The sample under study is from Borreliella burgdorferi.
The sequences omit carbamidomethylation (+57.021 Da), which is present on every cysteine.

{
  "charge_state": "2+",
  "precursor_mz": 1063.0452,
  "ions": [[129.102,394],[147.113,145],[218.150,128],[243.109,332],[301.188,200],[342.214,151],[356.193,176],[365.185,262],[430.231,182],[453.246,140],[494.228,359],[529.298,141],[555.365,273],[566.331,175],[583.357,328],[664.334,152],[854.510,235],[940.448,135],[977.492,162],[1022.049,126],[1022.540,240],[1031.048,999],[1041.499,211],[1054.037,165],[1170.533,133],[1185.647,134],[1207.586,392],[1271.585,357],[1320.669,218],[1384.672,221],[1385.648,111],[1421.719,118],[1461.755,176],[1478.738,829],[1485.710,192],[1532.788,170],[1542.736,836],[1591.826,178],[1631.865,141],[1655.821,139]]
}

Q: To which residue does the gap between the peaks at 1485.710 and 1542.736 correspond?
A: Observed difference: 57.026. Matching residue: glycine (G). Residue mass: 57.021.

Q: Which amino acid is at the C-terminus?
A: K, that is, lysine.

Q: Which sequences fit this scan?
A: KVNQIGTLTETFEAVEM[Oxidation]AK
Est. probability: 99%

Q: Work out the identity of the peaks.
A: 129.102 y1-H2O | 147.113 y1 | 218.150 y2 | 243.109 internal NQ | 301.188 y3-CH4SO | 342.214 b3 | 356.193 internal NQI | 365.185 y3 | 430.231 y4-CH4SO | 453.246 b4-NH3 | 494.228 y4 | 529.298 y5-CH4SO | 555.365 a5 | 566.331 b5-NH3 | 583.357 b5 | 664.334 y6 | 854.510 b8 | 940.448 y8 | 977.492 y9-CH4SO | 1031.048 p-CH4SO++ | 1041.499 y9 | 1054.037 p-H2O++ | 1170.533 y10 | 1185.647 b11 | 1207.586 y11-CH4SO | 1271.585 y11 | 1320.669 y12-CH4SO | 1384.672 y12 | 1421.719 y13-CH4SO | 1461.755 b13 | 1478.738 y14-CH4SO | 1485.710 y13 | 1532.788 b14 | 1542.736 y14 | 1591.826 y15-CH4SO | 1631.865 b15 | 1655.821 y15

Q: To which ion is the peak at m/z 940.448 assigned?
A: The peak at m/z 940.448 is y8: the last 8 residues (FEAVEMAK), charge 1+.

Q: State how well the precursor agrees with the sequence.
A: Calculation gives m/z 1063.0459, hence an error of -0.7 ppm.